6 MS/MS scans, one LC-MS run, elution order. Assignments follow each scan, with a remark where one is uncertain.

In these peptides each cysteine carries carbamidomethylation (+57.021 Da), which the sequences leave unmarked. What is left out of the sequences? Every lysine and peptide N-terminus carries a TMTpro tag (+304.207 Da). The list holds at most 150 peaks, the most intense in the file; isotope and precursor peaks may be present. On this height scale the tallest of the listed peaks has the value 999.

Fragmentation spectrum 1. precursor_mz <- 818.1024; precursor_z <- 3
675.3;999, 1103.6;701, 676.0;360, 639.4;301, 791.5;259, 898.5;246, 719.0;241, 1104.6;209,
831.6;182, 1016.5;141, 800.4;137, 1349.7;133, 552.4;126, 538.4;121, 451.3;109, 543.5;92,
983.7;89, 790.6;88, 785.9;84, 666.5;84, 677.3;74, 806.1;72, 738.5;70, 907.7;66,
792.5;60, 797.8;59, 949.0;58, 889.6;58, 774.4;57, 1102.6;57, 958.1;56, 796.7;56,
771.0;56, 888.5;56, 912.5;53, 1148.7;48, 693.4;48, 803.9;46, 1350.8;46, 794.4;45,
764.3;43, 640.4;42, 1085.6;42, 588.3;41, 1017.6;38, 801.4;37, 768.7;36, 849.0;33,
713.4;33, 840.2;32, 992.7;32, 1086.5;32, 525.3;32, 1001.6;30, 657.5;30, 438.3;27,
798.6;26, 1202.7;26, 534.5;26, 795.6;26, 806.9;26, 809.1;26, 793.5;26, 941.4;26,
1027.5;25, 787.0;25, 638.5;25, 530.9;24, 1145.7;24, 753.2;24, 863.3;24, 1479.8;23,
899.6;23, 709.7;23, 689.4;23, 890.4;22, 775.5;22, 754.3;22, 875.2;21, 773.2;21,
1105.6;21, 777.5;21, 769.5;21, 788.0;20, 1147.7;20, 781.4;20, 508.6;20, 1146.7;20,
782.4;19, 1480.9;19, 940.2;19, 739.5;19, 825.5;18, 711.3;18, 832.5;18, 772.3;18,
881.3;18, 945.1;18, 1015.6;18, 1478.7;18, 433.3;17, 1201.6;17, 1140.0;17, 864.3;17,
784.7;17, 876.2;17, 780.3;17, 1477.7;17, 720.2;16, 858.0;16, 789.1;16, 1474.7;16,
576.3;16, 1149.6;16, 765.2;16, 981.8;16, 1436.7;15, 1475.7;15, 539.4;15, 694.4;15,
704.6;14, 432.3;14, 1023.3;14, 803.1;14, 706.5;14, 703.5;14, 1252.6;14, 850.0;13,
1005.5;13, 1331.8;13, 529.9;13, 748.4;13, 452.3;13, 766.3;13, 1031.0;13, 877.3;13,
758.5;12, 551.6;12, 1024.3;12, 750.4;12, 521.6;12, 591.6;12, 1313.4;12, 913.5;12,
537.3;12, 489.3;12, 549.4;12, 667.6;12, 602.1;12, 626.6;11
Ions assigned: 451.3 is y1+ +K, 538.4 is y2+ +S, 639.4 is y3+ +T, 738.5 is y4+ +V, 912.5 is y6+ +SS, 1349.7 is y10+, 675.3 is y10++, 719.0 is y11++ +S, 831.6 is y13++ +PQ, 791.5 is b4+, 1016.5 is b6+ +PQ, 1103.6 is b7+ +S, 552.4 is b7++, 713.4 is b10++ +PPQ, 771.0 is b11++ +D, 907.7 is b14++ +SSV, 958.1 is b15++ +T, 1001.6 is b16++ +S, 666.5 is y10-H2O++, 1085.6 is b7-H2O+, 898.5 is b14-H2O++, 452.3 is y1+ M+1, 539.4 is y2+ M+1, 640.4 is y3+ M+1, 739.5 is y4+ M+1, 792.5 is b4+ M+1, 913.5 is y6+ M+1, 1017.6 is b6+ M+1, 1104.6 is b7+ M+1, 1350.8 is y10+ M+1
Candidate peptides:
1. SR(cit)QNPQSPPQDSSVTSK - fair
2. SRQN(deam)PQSPPQDSSVTSK - speculative
The fragments leave the site open.
Neutral mass: 2451.285 Da

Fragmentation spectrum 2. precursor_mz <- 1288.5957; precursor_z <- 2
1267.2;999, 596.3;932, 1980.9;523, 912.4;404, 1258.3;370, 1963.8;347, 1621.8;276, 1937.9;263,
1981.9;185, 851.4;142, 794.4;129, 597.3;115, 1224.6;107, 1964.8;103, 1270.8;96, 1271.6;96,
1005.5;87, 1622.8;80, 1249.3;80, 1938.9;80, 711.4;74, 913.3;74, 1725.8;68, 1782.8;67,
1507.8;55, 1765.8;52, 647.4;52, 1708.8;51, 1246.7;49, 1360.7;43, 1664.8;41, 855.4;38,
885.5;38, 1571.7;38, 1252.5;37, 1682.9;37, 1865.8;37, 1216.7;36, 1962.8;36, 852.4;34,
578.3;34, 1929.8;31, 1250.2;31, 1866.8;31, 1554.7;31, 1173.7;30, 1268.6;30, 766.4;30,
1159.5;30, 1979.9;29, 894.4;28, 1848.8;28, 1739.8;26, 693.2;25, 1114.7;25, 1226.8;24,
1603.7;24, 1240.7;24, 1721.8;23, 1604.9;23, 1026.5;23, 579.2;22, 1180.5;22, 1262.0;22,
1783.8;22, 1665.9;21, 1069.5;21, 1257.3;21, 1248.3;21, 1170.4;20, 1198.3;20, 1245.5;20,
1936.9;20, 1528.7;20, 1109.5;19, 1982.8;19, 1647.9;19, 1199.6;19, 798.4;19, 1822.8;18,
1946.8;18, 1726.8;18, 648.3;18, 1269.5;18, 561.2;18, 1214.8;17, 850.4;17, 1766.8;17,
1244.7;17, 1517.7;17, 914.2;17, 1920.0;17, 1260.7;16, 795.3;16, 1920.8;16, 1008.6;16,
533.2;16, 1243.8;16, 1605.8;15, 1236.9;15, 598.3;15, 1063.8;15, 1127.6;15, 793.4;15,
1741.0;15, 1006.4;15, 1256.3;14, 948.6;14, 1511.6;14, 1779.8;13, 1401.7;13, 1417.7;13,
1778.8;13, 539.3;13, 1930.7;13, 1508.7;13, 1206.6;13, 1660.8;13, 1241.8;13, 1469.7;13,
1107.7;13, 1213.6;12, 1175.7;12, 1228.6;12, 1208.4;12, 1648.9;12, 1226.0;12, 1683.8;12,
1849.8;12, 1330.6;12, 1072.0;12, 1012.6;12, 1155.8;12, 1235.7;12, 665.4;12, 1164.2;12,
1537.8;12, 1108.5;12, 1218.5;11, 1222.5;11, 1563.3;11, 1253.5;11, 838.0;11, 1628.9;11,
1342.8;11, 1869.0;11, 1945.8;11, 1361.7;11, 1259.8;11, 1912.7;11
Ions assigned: 596.3 is y6+, 711.4 is y7+ +D, 855.4 is y9+ +GS, 912.4 is y10+ +G, 1069.5 is y11+ +R(cit), 1216.7 is y12+ +F, 1571.7 is y16+, 1725.8 is y18+ +PG, 1782.8 is y19+ +G, 1929.8 is y20+ +F, 647.4 is b5+, 794.4 is b6+ +F, 851.4 is b7+ +G, 1005.5 is b9+ +PG, 1159.5 is b11+ +PG, 1246.7 is b12+ +S, 1360.7 is b13+ +N, 1507.8 is b14+ +F, 1664.8 is b15+ +R(cit), 1721.8 is b16+ +G, 1865.8 is b18+ +GS, 1980.9 is b19+ +D, 578.3 is y6-H2O+, 693.2 is y7-H2O+, 894.4 is y10-H2O+, 1554.7 is y16-NH3+, 1708.8 is y18-NH3+, 1765.8 is y19-NH3+, 1848.8 is b18-NH3+, 1962.8 is b19-H2O+, 1963.8 is b19-NH3+, 766.4 is a6+, 597.3 is y6+ M+1, 648.3 is b5+ M+1, 795.3 is b6+ M+1, 852.4 is b7+ M+1, 913.3 is y10+ M+1, 1006.4 is b9+ M+1, 1361.7 is b13+ M+1, 1508.7 is b14+ M+1, 1665.9 is b15+ M+1, 1726.8 is y18+ M+1, 1766.8 is y19-NH3+ M+1, 1783.8 is y19+ M+1, 1849.8 is b18-NH3+ M+1, 1866.8 is b18+ M+1, 1930.7 is y20+ M+1, 1964.8 is b19-NH3+ M+1, 1981.9 is b19+ M+1
Candidate peptides:
1. GGGGNFGPGPGSNFR(cit)GGSDGYGSGR - good
Mods: citrullination on R15; Chemical formula: C102[13C]7H159N33[15N]2O38; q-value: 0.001; Neutral mass: 2575.177 Da; Order taken from the database: G1-N5, P8-G9, P10-G11, G17-S18, G20-R25

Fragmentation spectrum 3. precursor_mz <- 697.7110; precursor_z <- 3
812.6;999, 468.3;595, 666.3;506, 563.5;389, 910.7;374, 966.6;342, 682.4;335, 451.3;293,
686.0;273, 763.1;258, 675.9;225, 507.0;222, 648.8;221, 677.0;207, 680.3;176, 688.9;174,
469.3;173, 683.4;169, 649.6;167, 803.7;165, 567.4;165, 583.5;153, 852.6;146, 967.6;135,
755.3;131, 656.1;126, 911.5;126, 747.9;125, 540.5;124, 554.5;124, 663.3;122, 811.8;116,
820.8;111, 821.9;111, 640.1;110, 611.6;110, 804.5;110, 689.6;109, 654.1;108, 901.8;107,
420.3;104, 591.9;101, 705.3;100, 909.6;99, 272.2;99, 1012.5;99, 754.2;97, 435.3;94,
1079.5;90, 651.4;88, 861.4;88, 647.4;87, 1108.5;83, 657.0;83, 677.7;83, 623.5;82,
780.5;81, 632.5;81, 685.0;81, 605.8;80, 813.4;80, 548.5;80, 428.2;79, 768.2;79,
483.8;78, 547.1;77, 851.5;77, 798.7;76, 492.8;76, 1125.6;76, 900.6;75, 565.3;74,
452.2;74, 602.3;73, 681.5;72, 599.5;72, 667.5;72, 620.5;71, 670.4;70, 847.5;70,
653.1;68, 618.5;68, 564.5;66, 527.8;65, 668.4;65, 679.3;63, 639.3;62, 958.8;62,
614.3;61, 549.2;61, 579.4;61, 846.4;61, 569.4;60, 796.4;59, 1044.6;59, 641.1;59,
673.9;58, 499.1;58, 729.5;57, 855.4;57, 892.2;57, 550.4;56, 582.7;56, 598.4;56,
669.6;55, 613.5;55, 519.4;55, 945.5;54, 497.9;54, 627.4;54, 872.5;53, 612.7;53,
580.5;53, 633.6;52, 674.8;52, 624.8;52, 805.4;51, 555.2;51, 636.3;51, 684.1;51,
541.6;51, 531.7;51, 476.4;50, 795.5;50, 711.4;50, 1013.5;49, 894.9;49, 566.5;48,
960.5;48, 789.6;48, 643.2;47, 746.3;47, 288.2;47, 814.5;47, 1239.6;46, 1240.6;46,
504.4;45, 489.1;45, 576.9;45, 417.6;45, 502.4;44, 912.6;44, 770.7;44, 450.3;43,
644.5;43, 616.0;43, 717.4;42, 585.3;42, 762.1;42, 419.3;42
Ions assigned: 272.2 is y2+ +PR, 468.3 is y4+ +PV, 567.4 is y5+ +V, 682.4 is y6+ +D, 795.5 is y7+ +I, 852.6 is y8+ +G, 909.6 is y9+ +G, 966.6 is y10+ +G, 483.8 is y10++, 540.5 is y11++ +I, 419.3 is b1+ +N, 711.4 is b3+ +EY, 855.4 is b5+ +GS, 1012.5 is b6+ +R(cit), 507.0 is b6++, 1125.6 is b7+ +I, 563.5 is b7++, 591.9 is b8++ +G, 1239.6 is b9+ +G, 648.8 is b10++ +G, 705.3 is b11++ +I, 763.1 is b12++ +D, 812.6 is b13++ +V, 910.7 is b15++ +PV, 451.3 is y4-NH3+, 1108.5 is b7-NH3+, 452.2 is y4-NH3+ M+1, 469.3 is y4+ M+1, 967.6 is y10+ M+1, 1013.5 is b6+ M+1
Candidate peptides:
1. NEYGSR(cit)IGGGIDVPVPR - tentative
2. N(deam)EYGSRIGGGIDVPVPR - speculative
The fragments leave the site open.
Neutral mass: 2090.111 Da

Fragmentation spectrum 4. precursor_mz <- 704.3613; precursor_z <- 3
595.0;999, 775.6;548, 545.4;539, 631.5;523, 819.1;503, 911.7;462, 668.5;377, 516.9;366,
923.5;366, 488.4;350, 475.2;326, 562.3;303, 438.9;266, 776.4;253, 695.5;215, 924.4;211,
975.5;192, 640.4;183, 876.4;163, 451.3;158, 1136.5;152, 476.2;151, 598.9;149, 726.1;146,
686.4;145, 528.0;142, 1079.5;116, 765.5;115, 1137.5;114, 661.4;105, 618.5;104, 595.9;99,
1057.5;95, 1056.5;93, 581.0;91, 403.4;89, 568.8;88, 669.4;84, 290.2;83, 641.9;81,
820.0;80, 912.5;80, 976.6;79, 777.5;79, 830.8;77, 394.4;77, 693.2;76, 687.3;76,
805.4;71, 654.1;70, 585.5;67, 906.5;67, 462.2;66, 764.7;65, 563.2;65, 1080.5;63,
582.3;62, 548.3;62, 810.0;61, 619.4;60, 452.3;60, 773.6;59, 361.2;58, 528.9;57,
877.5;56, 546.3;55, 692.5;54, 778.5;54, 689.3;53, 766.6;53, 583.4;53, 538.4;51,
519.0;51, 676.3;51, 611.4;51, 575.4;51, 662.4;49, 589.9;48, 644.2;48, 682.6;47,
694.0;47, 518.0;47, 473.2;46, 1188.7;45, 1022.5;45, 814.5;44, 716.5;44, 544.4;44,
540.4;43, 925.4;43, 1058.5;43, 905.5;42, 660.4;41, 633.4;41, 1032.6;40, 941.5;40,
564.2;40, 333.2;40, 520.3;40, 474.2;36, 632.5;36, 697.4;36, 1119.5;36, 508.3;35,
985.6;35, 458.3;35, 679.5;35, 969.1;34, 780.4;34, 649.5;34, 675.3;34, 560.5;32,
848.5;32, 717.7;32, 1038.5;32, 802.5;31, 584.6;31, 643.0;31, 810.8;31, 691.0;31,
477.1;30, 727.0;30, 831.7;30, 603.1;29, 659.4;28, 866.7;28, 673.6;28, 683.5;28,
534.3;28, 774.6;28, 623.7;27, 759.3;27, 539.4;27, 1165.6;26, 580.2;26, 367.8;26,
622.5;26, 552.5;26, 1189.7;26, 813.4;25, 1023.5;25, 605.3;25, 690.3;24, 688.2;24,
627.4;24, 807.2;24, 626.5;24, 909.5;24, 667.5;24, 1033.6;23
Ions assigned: 290.2 is y2+ +DR, 361.2 is y3+ +A, 475.2 is y4+ +N, 562.3 is y5+ +S, 661.4 is y6+ +V, 923.5 is y8+ +FD, 1022.5 is y9+ +V, 1079.5 is y10+ +G, 1136.5 is y11+ +G, 568.8 is y11++, 618.5 is y12++ +V, 633.4 is b4+, 805.4 is b6+ +TA, 403.4 is b6++, 876.4 is b7+ +A, 438.9 is b7++, 975.5 is b8+ +V, 488.4 is b8++, 1032.6 is b9+ +G, 516.9 is b9++, 545.4 is b10++ +G, 1188.7 is b11+ +V, 595.0 is b11++, 668.5 is b12++ +F, 726.1 is b13++ +D, 775.6 is b14++ +V, 819.1 is b15++ +S, 911.7 is b17++ +NA, 563.2 is y5+ M+1, 662.4 is y6+ M+1, 877.5 is b7+ M+1, 924.4 is y8+ M+1, 976.6 is b8+ M+1, 1023.5 is y9+ M+1, 1033.6 is b9+ M+1, 1080.5 is y10+ M+1, 1137.5 is y11+ M+1, 1189.7 is b11+ M+1
Candidate peptides:
1. GGVDTAAVGGVFDVSNADR - firm
Mods: only the fixed ones; Chemical formula: C83[13C]7H144N24[15N]2O32; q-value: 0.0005; Neutral mass: 2110.062 Da; Termini: one end was not made by the enzyme; Order taken from the database: G1-D4, T5-A6, D18-R19

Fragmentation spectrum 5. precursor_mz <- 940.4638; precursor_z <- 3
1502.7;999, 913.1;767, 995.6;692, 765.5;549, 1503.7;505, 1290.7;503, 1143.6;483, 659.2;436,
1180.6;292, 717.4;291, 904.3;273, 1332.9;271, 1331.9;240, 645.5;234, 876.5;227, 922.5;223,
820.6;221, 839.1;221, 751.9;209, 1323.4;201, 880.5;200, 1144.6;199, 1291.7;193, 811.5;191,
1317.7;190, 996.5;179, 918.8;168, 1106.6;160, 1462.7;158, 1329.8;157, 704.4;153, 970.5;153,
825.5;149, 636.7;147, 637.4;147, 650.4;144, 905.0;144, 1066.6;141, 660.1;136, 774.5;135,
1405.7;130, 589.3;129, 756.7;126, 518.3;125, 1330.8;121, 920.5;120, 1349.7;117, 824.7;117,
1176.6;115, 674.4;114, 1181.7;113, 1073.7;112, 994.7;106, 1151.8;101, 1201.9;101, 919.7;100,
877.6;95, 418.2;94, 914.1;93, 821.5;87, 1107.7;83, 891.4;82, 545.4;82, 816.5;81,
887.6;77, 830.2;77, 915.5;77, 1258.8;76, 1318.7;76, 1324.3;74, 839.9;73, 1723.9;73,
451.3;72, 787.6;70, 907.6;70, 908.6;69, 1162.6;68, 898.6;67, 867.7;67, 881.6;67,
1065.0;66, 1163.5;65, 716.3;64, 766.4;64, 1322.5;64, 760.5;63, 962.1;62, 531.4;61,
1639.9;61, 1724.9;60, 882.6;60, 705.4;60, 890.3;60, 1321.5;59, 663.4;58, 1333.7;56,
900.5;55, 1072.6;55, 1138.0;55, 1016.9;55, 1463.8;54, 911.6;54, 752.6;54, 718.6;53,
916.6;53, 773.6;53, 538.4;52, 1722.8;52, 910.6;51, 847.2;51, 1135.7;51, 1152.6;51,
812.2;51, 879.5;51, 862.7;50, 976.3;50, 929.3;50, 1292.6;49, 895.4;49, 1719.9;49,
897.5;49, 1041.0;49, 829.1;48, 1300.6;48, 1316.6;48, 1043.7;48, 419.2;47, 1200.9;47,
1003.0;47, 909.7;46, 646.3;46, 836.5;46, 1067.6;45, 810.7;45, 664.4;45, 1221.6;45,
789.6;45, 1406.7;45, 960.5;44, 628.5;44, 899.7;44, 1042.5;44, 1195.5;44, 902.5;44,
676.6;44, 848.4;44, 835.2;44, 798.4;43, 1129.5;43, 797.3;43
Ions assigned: 545.4 is y4+, 674.4 is y5+ +E, 787.6 is y6+ +I, 915.5 is y7+ +Q, 1143.6 is y9+ +PM, 1290.7 is y10+ +F, 1405.7 is y11+ +D, 1502.7 is y12+ +P, 751.9 is y12++, 1639.9 is y13+ +H, 820.6 is y13++, 913.1 is y15++ +AN, 970.5 is y16++ +N(deam), 1151.8 is y19++ +AQY, 518.3 is b2+ +NV, 589.3 is b3+ +A, 717.4 is b4+ +Q, 880.5 is b5+ +Y, 995.6 is b6+ +N(deam), 1066.6 is b7+ +A, 1180.6 is b8+ +N, 1317.7 is b9+ +H, 659.2 is b9++, 765.5 is b11++ +PD, 839.1 is b12++ +F, 1073.7 is b16++, 1323.4 is b20++, 897.5 is y7-H2O+, 811.5 is y13-H2O++, 1162.6 is b8-H2O+, 1300.6 is b9-NH3+, 718.6 is b4+ M+1, 881.6 is b5+ M+1, 916.6 is y7+ M+1, 996.5 is b6+ M+1, 1067.6 is b7+ M+1, 1144.6 is y9+ M+1, 1181.7 is b8+ M+1, 1291.7 is y10+ M+1, 1318.7 is b9+ M+1, 1406.7 is y11+ M+1, 1503.7 is y12+ M+1
Candidate peptides:
1. NVAQYN(deam)ANHPDFPMQIEQLER - firm
Mods: deamidation on N6; Chemical formula: C117[13C]7H188N32[15N]2O39S; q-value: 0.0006; Neutral mass: 2818.370 Da; Order taken from the database: N1-V2, P13-M14, Q18-E20

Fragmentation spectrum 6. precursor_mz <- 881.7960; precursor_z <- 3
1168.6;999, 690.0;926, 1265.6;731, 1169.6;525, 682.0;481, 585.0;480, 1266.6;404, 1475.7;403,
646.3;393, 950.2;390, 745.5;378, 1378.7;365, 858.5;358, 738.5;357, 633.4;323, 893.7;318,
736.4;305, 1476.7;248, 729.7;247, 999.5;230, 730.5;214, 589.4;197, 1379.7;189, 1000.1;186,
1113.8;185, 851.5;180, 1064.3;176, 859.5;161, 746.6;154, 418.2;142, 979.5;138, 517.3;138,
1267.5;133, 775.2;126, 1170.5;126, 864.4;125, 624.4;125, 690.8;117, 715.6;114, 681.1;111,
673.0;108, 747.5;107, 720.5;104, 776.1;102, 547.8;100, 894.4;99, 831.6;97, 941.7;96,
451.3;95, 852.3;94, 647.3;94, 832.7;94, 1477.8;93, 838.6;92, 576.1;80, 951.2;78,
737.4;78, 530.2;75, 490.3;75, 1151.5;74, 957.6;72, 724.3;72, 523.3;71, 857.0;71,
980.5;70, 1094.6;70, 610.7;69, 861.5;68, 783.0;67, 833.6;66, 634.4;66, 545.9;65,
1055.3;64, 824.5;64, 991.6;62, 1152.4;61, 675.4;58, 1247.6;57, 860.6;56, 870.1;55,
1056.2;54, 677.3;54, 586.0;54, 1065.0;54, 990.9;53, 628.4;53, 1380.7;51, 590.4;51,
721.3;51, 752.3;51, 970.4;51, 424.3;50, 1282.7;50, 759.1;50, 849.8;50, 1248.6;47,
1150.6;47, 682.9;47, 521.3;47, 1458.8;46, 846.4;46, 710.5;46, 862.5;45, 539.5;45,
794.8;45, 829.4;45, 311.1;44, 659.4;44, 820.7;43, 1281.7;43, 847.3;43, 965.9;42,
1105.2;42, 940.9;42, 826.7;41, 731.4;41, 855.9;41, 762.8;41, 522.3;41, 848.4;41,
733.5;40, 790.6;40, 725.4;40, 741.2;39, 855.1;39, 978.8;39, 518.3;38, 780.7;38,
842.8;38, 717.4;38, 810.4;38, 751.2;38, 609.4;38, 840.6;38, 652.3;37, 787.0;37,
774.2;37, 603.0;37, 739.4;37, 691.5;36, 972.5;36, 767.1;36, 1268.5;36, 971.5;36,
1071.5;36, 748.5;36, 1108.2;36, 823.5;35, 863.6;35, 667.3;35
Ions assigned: 418.2 is y3+ +QDR, 517.3 is y4+ +V, 646.3 is y5+ +E, 745.5 is y6+ +V, 858.5 is y7+ +I, 957.6 is y8+ +V, 1168.6 is y10+ +PN, 585.0 is y10++, 1281.7 is y11+ +L, 1378.7 is y12+ +P, 690.0 is y12++, 490.3 is b2+ +GQ, 589.4 is b3+ +V, 736.4 is b4+ +F, 851.5 is b5+ +D, 979.5 is b6+ +Q, 1094.6 is b7+ +N(deam), 547.8 is b7++, 1151.5 is b8+ +G, 1265.6 is b9+ +N, 682.0 is b10++ +P, 1475.7 is b11+ +L, 738.5 is b11++, 893.7 is b14++ +PNV, 950.2 is b15++ +I, 999.5 is b16++ +V, 1064.3 is b17++ +E, 1113.8 is b18++ +V, 1247.6 is b9-H2O+, 673.0 is b10-H2O++, 518.3 is y4+ M+1, 590.4 is b3+ M+1, 647.3 is y5+ M+1, 737.4 is b4+ M+1, 746.6 is y6+ M+1, 852.3 is b5+ M+1, 859.5 is y7+ M+1, 980.5 is b6+ M+1, 1152.4 is b8+ M+1, 1169.6 is y10+ M+1, 1266.6 is b9+ M+1, 1379.7 is y12+ M+1, 1476.7 is b11+ M+1
Candidate peptides:
1. GQVFDQN(deam)GNPLPNVIVEVQDR - good
Mods: deamidation on N7; Chemical formula: C109[13C]7H184N30[15N]2O38; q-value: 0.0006; Neutral mass: 2642.366 Da; Order taken from the database: G1-Q2, P12-N13, Q19-R21

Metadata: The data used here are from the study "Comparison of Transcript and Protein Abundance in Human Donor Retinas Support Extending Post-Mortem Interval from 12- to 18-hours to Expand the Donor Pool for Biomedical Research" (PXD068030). The sample was prepared from Homo sapiens. Sample details: material: retina (macular punch inferior to fovea); mixed in multiplex: post-mortem interval 12 h and 18 h, 7 donors; fraction: high pH fraction 21% acetonitrile. Protein cleavage by trypsin. The instrument in this experiment was Orbitrap Eclipse; ions were fragmented by CID. Fragment tolerance: 0.5 m/z.